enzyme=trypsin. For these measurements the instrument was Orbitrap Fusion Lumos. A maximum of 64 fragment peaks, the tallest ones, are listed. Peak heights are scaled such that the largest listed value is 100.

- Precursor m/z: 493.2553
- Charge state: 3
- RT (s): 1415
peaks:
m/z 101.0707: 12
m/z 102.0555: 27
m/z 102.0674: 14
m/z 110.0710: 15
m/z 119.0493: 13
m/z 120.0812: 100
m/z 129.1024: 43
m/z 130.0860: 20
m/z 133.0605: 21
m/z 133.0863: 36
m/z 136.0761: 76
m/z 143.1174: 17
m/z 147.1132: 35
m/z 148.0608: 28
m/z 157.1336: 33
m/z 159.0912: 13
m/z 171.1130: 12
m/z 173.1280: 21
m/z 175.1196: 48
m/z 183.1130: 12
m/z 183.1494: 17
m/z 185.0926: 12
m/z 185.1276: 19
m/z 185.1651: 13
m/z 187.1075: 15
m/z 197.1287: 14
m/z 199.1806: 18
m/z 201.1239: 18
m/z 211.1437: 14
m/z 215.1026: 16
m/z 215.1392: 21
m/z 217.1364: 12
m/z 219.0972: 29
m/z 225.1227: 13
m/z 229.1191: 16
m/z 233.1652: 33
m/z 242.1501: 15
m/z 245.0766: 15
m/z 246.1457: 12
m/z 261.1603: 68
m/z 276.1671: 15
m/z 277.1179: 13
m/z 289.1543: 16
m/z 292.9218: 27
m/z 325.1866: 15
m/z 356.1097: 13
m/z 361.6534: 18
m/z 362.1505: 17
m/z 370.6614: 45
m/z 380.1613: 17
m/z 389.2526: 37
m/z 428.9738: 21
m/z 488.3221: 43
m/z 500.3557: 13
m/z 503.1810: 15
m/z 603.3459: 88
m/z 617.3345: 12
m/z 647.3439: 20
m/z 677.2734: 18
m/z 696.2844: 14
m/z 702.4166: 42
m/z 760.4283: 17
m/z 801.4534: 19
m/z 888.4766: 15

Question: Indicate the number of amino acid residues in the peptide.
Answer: 13 amino acid residues.

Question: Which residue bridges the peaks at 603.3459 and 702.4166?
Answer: The residue matching the gap of 99.0707 is valine (V), residue mass 99.0684.

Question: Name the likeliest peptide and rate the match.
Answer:
  EDEFVGVVDVLTR 99%

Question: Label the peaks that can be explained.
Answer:
ion	m/z
imm F	120.0812
y5	603.3459
y1	175.1196
y4	488.3221
y6	702.4166
y3	389.2526
a1	102.0555
b6	677.2734
b2	245.0766
b4-H2O	503.1810
y2	276.1671
b3-H2O	356.1097

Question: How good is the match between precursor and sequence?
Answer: Taking 493.2560 as the calculated m/z, the error equals -1.3 ppm.

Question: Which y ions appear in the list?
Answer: y1, y2, y3, y4, y5 and y6.